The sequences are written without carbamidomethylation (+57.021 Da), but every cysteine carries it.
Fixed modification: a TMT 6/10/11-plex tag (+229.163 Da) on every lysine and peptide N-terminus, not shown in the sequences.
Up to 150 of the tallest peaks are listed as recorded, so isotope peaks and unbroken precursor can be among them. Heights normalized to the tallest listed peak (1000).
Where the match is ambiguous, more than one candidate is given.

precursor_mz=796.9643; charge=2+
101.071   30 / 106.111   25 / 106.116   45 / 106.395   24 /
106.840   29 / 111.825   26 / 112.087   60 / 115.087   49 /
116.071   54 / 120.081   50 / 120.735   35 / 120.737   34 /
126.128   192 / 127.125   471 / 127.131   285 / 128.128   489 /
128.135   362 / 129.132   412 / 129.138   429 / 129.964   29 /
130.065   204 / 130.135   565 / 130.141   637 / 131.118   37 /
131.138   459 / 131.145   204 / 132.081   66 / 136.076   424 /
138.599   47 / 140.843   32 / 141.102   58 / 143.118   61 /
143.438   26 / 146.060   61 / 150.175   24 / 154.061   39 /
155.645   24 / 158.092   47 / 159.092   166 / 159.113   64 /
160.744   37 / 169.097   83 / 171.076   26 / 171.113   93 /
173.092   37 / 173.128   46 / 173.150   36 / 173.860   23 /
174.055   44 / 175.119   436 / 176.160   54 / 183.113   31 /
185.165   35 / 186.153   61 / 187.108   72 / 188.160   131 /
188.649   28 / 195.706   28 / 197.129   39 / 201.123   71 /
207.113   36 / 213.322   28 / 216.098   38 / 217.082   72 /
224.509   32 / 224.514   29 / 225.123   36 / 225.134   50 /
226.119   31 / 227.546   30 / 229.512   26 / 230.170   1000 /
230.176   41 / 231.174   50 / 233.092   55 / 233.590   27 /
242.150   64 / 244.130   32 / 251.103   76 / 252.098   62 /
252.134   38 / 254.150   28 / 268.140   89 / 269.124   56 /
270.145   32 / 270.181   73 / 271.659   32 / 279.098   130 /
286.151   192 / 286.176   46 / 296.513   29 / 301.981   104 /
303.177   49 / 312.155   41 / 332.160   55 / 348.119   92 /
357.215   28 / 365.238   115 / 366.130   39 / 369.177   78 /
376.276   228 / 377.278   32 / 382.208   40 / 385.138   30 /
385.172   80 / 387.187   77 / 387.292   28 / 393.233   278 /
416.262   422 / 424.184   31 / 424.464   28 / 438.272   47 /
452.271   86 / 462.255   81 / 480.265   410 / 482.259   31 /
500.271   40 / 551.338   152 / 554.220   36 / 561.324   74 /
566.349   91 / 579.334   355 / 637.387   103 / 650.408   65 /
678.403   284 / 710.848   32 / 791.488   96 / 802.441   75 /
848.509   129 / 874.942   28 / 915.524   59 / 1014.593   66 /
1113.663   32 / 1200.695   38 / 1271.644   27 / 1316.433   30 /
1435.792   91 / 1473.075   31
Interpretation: YSVVLGLTDIQR [0.99]
Elemental formula: C69[13C]4H122N17[15N]O21
Mass error: +0.3 ppm
Share of listed intensity explained: 70%
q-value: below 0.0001
Source protein: Poly [ADP-ribose] polymerase (Parp, P35875)
Organism: Drosophila melanogaster
Matched peaks: 101.07 Imm-Q, 112.09 Imm-R-NH3, 126.13 reporter, 127.13 reporter, 127.13 reporter, 128.13 reporter, 128.14 reporter, 129.13 reporter, 129.14 reporter, 130.14 reporter, 130.14 reporter, 131.14 reporter, 131.15 reporter, 136.08 Imm-Y, 143.12 int(LG-CO), 158.09 y1-NH3, 159.11 int(SV-CO), 169.10 int(SV-H2O), 171.11 int(LG), 175.12 y1, 187.11 int(SV), 217.08 int(TD), 230.17 intact tag, 231.17 intact tag+i, 242.15 int(IQ), 270.18 int(VLG), 286.15 y2-NH3, 286.18 int(SVV), 303.18 y2, 365.24 a1, 387.19 int(GLTD), 393.23 b1, 416.26 y3, 452.27 a2, 462.26 b2-H2O, 480.27 b2, 551.34 a3, 561.32 b3-H2O, 579.33 b3, 650.41 a4, 678.40 b4, 791.49 b5, 802.44 y7, 848.51 b6, 915.52 y8, 1014.59 y9, 1113.66 y10, 1200.70 y11

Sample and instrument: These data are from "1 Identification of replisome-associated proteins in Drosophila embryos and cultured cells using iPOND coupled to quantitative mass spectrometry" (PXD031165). The sample was prepared from Drosophila melanogaster. The sample: material: whole embryos; time: 3-5 h after egg laying (post-MZT); extract: iPOND streptavidin pull-down of EdU-labelled nascent chromatin; multiplexed conditions: EdU pulse and thymidine chase replicates. The enzyme used for digestion was trypsin. Which fragmentation method? HCD.